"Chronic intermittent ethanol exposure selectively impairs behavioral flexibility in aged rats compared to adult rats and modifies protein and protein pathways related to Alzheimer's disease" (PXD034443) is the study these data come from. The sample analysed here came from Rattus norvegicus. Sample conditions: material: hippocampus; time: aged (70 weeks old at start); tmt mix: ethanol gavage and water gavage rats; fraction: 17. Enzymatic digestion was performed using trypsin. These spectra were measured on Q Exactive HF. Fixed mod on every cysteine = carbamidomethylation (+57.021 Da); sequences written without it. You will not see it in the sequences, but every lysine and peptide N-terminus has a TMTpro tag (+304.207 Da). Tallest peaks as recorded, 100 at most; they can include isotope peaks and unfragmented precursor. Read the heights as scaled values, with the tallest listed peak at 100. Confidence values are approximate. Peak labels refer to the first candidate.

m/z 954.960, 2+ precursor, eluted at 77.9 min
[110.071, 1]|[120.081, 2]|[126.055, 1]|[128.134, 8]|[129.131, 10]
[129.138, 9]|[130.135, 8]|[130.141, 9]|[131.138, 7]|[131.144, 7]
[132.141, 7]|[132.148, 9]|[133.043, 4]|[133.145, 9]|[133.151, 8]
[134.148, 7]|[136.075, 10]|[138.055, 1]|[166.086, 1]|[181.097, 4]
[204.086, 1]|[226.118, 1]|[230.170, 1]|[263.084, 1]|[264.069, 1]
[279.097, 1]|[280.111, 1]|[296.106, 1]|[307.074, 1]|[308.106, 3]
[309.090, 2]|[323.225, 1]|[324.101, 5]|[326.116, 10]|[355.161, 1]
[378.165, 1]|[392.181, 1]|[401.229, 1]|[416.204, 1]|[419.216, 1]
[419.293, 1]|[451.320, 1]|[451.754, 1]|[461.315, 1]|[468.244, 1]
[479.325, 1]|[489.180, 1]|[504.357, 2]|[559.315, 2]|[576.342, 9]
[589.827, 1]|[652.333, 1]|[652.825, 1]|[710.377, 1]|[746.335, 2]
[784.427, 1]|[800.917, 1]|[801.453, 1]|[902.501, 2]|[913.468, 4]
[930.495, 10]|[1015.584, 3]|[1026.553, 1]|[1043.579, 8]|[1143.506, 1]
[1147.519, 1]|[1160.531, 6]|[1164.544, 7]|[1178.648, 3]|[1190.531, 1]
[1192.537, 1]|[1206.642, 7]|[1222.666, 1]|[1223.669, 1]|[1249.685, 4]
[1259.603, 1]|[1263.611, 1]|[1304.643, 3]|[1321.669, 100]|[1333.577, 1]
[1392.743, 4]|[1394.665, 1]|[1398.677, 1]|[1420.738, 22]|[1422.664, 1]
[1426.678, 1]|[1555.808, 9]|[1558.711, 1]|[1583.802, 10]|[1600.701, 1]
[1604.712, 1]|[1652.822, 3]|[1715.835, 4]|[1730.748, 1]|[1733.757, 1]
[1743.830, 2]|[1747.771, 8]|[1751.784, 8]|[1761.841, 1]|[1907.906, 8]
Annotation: 120.081 imm(F), 128.134 tag reporter, 129.131 tag reporter, 129.138 tag reporter, 130.135 tag reporter, 130.141 tag reporter, 131.138 tag reporter, 131.144 tag reporter, 132.141 tag reporter, 132.148 tag reporter, 133.043 imm(C(cam)), 133.145 tag reporter, 133.151 tag reporter, 134.148 tag reporter, 136.075 imm(Y), 166.086 y1, 226.118 int. PQ, 279.097 int. YD, 296.106 int. YC-28, 308.106 y2-18, 324.101 int. YC, 326.116 y2, 355.161 int. PQE, 378.165 int. YDV, 392.181 int. LYD, 461.315 b1, 468.244 int. PQEL, 489.180 y3, 559.315 b2-17, 576.342 b2, 652.333 b8-18^2+, 652.825 b8-17^2+, 746.335 int. PQELYD, 784.427 b4-17, 801.453 b4, 902.501 a5, 913.468 b5-17, 930.495 b5, 1015.584 a6, 1026.553 b6-17, 1043.579 b6, 1178.648 a7, 1206.642 b7, 1304.643 b8-17, 1321.669 b8, 1333.577 y10, 1392.743 a9, 1420.738 b9, 1555.808 a10, 1583.802 b10, 1715.835 a11, 1743.830 b11
Suggested sequence: RDPQELYDVYCF
How sure: very high
Alternative assignments: n/a
Mods: only the fixed ones | Formula: C80[13C]7H126N18[15N]2O26S | Explained intensity: 80% | Bonds covered: 10 of 11 | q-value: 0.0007 | Source protein: Neurocan core protein (Ncan, P55067) | Protein positions: 242-253 | Species: Rattus norvegicus | Residues whose order the peaks leave open: P3-Q4